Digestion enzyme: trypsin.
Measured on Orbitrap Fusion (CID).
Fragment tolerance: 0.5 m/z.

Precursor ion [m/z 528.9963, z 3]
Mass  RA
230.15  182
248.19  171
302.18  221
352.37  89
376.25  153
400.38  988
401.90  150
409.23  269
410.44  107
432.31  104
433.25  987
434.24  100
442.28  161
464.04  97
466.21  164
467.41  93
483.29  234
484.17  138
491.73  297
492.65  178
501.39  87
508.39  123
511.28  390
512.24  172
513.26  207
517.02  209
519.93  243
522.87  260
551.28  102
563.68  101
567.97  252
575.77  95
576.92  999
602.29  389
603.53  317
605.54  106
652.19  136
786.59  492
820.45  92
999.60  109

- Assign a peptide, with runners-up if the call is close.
  (tmt)-ATVTPSPVK(ac)GK(tmt)
Estimated probability: 0.99

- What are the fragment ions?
  376.25 [y1]; 400.38 [y5^2+]; 433.25 [y2]; 434.24 [y2 13C]; 442.28 [b7^2+]; 491.73 [b8^2+]; 501.39 [b3]; 567.97 [b9-H2O^2+]; 576.92 [b9^2+]; 602.29 [b4]; 605.54 [b10^2+]; 786.59 [b6]